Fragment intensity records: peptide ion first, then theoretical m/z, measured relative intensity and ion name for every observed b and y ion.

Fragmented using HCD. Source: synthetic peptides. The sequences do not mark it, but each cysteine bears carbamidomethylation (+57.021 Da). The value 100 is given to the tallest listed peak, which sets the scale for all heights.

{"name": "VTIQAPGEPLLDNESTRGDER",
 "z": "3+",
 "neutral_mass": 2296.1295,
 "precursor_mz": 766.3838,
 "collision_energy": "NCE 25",
 "ions": [[892.924, 100, "y16++"], [928.443, 39, "y17++"], [992.472, 21, "y18++"], [751.366, 12, "y13++"], [513.303, 10, "b5+"], [201.123, 8, "b2+"], [304.162, 7, "y2+"], [1049.014, 6, "y19++"], [442.266, 5, "b4+"], [844.398, 5, "y15++"], [815.887, 2, "y14++"], [175.119, 2, "y1+"]]}

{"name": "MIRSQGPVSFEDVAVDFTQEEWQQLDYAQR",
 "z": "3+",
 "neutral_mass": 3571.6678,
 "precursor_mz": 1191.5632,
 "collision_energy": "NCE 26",
 "ions": [[652.305, 100, "y5+"], [374.215, 96, "y3+"], [537.278, 79, "y4+"], [893.448, 77, "y7+"], [1021.506, 76, "y8+"], [1207.585, 68, "y9+"], [765.389, 63, "y6+"], [1465.671, 47, "y11+"], [869.466, 44, "b8+"], [1336.628, 41, "y10+"], [303.178, 35, "y2+"], [674.322, 29, "b12++"], [1616.810, 28, "b15+"], [616.324, 27, "b5+"], [759.375, 27, "b14++"], [175.119, 26, "y1+"], [1593.729, 24, "y12+"], [1517.742, 24, "b14+"], [808.909, 22, "b15++"], [1347.636, 21, "b12+"], [673.345, 17, "b6+"], [866.422, 16, "b16++"]]}

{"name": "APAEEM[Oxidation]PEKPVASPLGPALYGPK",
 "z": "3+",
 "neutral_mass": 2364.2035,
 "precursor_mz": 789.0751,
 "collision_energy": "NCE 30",
 "ions": [[1012.583, 100, "y10+"], [802.446, 98, "y8+"], [506.795, 59, "y10++"], [169.097, 55, "b2+"], [1099.615, 53, "y11+"], [745.424, 51, "y7+"], [645.255, 45, "b6+"], [1170.652, 36, "y12+"], [1366.773, 32, "y14+"], [915.530, 30, "y9+"], [301.187, 29, "y3+"], [240.134, 28, "b3+"], [464.250, 27, "y4+"], [369.177, 26, "b4+"], [498.219, 22, "b5+"], [860.985, 19, "y17++"], [244.166, 16, "y2+"], [1099.064, 15, "y21++"], [871.350, 15, "b8+"], [550.311, 14, "y11++"], [747.938, 13, "y15++"], [683.890, 12, "y14++"], [548.753, 11, "b10++"], [934.503, 11, "y18++"], [373.216, 10, "y7++"], [577.334, 10, "y5+"], [598.287, 9, "b11++"], [1063.546, 9, "y20++"], [677.321, 8, "b13++"], [999.024, 8, "y19++"], [1353.635, 8, "b13+"], [147.113, 7, "y1+"], [1269.720, 6, "y13+"], [648.372, 6, "y6+"], [633.805, 6, "b12++"], [1195.566, 4, "b11+"], [1266.604, 4, "b12+"], [401.727, 4, "y8++"], [1096.498, 4, "b10+"], [725.848, 3, "b14++"], [500.226, 3, "b9++"], [782.390, 3, "b15++"]]}